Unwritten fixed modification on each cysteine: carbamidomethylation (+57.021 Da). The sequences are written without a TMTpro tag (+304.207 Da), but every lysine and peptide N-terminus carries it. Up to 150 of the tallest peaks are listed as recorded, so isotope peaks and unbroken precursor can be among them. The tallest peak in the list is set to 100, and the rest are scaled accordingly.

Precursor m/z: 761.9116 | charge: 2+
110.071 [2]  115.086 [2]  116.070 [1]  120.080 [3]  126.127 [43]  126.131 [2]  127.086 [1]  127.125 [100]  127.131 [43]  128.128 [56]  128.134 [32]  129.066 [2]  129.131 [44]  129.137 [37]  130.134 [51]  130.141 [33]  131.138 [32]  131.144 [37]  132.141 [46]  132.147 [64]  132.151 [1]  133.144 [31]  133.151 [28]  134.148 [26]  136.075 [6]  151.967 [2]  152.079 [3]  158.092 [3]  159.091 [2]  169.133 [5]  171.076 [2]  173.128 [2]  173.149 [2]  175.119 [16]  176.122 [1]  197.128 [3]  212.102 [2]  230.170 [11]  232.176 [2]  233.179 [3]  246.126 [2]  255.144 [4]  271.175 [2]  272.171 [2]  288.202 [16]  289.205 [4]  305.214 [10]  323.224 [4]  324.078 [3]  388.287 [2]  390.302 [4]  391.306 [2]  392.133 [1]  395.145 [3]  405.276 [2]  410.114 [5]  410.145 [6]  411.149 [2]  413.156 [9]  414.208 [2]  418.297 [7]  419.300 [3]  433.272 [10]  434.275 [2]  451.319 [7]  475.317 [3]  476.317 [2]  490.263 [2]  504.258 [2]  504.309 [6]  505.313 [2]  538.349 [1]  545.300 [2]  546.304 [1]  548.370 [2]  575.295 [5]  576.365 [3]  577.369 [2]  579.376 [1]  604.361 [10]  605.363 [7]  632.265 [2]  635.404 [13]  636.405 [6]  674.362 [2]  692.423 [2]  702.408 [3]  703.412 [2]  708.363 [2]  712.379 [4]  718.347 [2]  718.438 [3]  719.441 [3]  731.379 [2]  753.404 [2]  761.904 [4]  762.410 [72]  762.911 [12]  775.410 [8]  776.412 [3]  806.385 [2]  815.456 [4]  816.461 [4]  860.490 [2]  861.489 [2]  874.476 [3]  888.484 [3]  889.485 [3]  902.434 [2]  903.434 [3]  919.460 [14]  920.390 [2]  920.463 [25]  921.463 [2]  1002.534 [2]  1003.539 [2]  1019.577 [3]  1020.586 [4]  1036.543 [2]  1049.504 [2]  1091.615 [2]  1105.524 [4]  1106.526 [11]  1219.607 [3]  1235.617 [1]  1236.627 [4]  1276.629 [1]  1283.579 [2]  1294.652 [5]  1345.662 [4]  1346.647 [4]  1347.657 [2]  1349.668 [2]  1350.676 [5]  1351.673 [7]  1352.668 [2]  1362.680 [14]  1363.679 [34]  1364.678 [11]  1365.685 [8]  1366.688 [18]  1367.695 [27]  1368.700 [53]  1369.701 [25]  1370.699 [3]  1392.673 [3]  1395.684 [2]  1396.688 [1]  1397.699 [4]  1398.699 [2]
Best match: LGEPNYGAEIR
ID confidence: high
Precursor error: -1.7 ppm
Backbone bonds with an ion: 7 of 10
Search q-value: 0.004
Source protein: Versican core protein (VCAN, P13611)
Residues: 1912-1922
Organism: Homo sapiens
Order not shown by the fragments: P4-N5, G7-E9
Fragment assignments:
126.127 → reporter
126.131 → reporter
127.125 → reporter
127.131 → reporter
128.128 → reporter
128.134 → reporter
129.131 → reporter
129.137 → reporter
130.134 → reporter
130.141 → reporter
131.138 → reporter
131.144 → reporter
132.141 → reporter
132.147 → reporter
132.151 → reporter
133.144 → reporter
133.151 → reporter
134.148 → reporter
136.075 → immonium Y
158.092 → y1-NH3
175.119 → y1
176.122 → y1 M+1
271.175 → y2-NH3
288.202 → y2
289.205 → y2 M+1
305.214 → cleaved tag
390.302 → a1
391.306 → a1 M+1
418.297 → b1
419.300 → b1 M+1
475.317 → b2
476.317 → b2 M+1
545.300 → y5
546.304 → y5 M+1
576.365 → a3
577.369 → a3 M+1
604.361 → b3
605.363 → b3 M+1
708.363 → y6
753.404 → parent-NH3++
815.456 → b5
816.461 → b5 M+1
902.434 → y8-NH3
919.460 → y8
1105.524 → y10
1235.617 → b9

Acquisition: The biological source of the sample is Homo sapiens. Proteins were proteolysed with trypsin. The measurements used Orbitrap Exploris 480 as the mass spectrometer and HCD for fragmentation.